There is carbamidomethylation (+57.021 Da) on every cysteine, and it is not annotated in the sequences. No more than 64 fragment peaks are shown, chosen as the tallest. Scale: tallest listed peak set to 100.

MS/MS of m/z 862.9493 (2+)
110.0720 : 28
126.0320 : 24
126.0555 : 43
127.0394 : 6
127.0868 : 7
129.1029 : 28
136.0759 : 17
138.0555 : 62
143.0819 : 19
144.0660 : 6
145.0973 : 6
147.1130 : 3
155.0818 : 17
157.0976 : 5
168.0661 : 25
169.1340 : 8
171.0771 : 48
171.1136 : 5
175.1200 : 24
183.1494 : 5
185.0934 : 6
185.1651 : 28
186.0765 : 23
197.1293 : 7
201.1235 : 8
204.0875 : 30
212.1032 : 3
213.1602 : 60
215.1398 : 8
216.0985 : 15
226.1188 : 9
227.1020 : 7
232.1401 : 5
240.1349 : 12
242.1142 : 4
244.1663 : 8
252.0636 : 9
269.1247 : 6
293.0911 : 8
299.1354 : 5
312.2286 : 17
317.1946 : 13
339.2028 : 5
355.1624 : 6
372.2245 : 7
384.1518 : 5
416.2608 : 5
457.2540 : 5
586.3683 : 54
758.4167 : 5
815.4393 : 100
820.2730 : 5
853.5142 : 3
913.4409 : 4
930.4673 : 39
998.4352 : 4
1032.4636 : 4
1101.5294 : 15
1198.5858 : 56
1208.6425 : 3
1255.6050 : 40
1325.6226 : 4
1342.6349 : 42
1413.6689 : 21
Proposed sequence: VLVASGPGNN[+0.9840]GGDGLVAAR
ID confidence: secure, 99%
PTMs: deamidation on N10
Calculated mass: 1723.8853 Da
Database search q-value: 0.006
Stretches of unproven order: V1-L2, G8-N9, G12-D13, G14-L15
Assignments: 127.0868 is int GP-CO, 143.0819 is int AA, 155.0818 is int GP, 171.1136 is int VA, 175.1200 is y1, 185.1651 is a2, 212.1032 is int GPG, 213.1602 is b2, 216.0985 is int ASG, 242.1142 is int SGP, 269.1247 is int PGN, 299.1354 is int SGPG, 312.2286 is b3, 317.1946 is y3, 384.1518 is int PGNN[+0.9840], 416.2608 is y4, 586.3683 is y6, 758.4167 is y8, 815.4393 is y9, 913.4409 is y10-NH3, 930.4673 is y10, 1101.5294 is y12, 1198.5858 is y13, 1255.6050 is y14, 1325.6226 is y15-NH3, 1342.6349 is y15, 1413.6689 is y16

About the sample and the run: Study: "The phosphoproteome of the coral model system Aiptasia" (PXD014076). The analysed material came from Exaiptasia diaphana. Sample conditions: material: whole anemones; extract: TiO2 phosphopeptide enrichment after high pH fractionation. The protein sample was treated with trypsin for digestion. Peaks come from MaxQuant's processed lists, in which most multiply charged fragments are given as 1+.